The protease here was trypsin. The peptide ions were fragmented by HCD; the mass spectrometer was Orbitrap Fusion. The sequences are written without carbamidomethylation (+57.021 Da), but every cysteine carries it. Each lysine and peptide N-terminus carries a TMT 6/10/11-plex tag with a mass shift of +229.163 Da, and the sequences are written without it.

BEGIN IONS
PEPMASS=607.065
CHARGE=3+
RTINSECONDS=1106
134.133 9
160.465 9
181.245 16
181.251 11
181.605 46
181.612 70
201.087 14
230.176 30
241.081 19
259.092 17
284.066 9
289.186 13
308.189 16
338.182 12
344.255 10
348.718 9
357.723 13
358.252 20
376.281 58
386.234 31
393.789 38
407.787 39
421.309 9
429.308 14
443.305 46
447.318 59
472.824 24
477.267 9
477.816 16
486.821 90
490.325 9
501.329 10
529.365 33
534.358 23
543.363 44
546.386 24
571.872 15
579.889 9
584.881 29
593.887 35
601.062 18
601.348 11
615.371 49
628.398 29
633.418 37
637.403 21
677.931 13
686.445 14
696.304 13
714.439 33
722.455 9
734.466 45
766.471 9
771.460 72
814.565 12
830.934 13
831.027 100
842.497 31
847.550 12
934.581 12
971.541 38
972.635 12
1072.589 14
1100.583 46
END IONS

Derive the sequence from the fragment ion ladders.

The precursor ion at m/z 607.065 carries charge 3+, so its neutral mass is 1818.173 Da.

Series: y; read from: C-terminus; start: water plus a proton (19.018):
y1 376.281: +357.263 = K(+229.16)
y2 447.318: +71.037 = A
y3 546.386: +99.068 = V
y4 633.418: +87.032 = S
y5 734.466: +101.048 = T
y6 847.550: +113.084 = L/I
y7 934.581: +87.031 = S
Interval from the last y ion to the full peptide (MH+): 884.60 = residues not identified by this step

Stepping through the b ions from the N-terminus, beginning from a proton (1.007):
b 814.565: +813.558 = residues not identified by this step
b 972.635: +158.070 = a gap that may be A + S, or G + T (this step gives no order)

Given the precursor mass, the b ion at 814.565 and the y ion at 934.581 break bonds that are 71.04 apart: A

Sequence with mass gaps: [813.558]ASLTSVAK. Leu and Ile weigh the same, so both are written L.

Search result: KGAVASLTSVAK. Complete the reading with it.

The gap of 813.558 is [TMT6plex]-K[TMT6plex]GAV, calculated 813.548.
The peptide's calculated mass is 1818.155 Da.

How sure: high
Matched peaks:
358.252  b3++
376.281  y1+
407.787  b4++
429.308  y2-H2O+
443.305  b5++
447.318  y2+
477.816  b6-H2O++
486.821  b6++
529.365  y3-NH3+
534.358  b7-H2O++
543.363  b7++
546.386  y3+
584.881  b8-H2O++
593.887  b8++
601.062  prec-H2O+++
628.398  b9-H2O++
633.418  y4+
637.403  b9++
677.931  b10-H2O++
722.455  b11++
734.466  y5+
814.565  b4+
847.550  y6+
934.581  y7+
972.635  b6+